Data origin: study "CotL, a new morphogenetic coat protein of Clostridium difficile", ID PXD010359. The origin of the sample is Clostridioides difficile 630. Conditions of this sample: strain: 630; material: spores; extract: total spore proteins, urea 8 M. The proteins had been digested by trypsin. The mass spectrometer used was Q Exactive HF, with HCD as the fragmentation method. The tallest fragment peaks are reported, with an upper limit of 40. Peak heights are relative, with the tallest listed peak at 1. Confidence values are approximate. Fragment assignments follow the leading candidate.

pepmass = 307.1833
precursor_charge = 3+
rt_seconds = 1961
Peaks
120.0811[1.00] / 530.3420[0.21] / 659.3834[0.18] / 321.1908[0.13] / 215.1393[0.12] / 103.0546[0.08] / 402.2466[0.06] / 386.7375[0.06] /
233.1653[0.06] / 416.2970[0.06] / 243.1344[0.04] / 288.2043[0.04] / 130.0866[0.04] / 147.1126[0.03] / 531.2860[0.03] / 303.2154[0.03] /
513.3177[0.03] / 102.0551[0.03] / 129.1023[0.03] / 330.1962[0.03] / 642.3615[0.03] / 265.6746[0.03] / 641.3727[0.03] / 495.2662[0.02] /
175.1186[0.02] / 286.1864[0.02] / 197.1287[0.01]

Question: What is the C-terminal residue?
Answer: Lysine, written K.

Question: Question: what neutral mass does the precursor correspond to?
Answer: 918.528 Da, the result of (m/z minus 1.00728) times 3.

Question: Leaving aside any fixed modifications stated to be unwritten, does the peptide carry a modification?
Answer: None.

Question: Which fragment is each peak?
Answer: 147.1126 (y1) | 303.2154 (y2) | 416.2970 (y3) | 530.3420 (y4) | 265.6746 (y4 2+) | 659.3834 (y5) | 330.1962 (y5 2+) | 386.7375 (y6 2+) | 129.1023 (y1-H2O) | 130.0866 (y1-NH3) | 286.1864 (y2-NH3) | 513.3177 (y4-NH3) | 641.3727 (y5-H2O) | 642.3615 (y5-NH3) | 321.1908 (y5-H2O 2+) | 233.1653 (a2) | 215.1393 (int(LE-CO)) | 243.1344 (int(LE)) | 102.0551 (immonium E) | 120.0811 (immonium F)

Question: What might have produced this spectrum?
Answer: FLENLRK
Confidence: 99%

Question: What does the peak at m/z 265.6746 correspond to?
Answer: The peak at m/z 265.6746 is the ion y4 2+, which here means the last 4 residues (NLRK), charge 2+.

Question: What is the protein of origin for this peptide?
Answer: 5-formyltetrahydrofolate cyclo-ligase (CD630_34560, Q180V5), residues 143 to 149.

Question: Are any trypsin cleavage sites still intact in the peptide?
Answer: Missed sites: 1, after R6.